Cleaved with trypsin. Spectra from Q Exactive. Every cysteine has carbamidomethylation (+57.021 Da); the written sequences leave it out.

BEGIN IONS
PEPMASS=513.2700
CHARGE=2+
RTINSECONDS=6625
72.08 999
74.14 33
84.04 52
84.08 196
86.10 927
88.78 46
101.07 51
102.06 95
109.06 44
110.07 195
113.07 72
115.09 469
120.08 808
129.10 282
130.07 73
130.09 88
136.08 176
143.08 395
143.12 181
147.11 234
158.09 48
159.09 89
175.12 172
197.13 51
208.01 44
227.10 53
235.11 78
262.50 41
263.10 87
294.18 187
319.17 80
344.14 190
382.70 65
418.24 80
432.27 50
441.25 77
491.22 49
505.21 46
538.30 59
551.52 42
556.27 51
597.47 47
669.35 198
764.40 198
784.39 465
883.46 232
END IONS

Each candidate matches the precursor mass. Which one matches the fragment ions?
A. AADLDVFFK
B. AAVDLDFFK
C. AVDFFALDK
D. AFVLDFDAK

B. b and y ions that find a matching peak: 5 for A, 8 for B, 2 for C and 1 for D.

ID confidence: 99%
Peak annotations: 72.08 -> immonium V, 84.08 -> immonium K-NH3, 86.10 -> immonium L/I, 115.09 -> a2, 120.08 -> immonium F, 129.10 -> y1-H2O, 130.09 -> y1-NH3, 143.08 -> b2, 147.11 -> y1, 235.11 -> internal-DF-CO, 263.10 -> internal-DF, 294.18 -> y2, 344.14 -> internal-DLD, 441.25 -> y3, 556.27 -> y4, 669.35 -> y5, 784.39 -> y6, 883.46 -> y7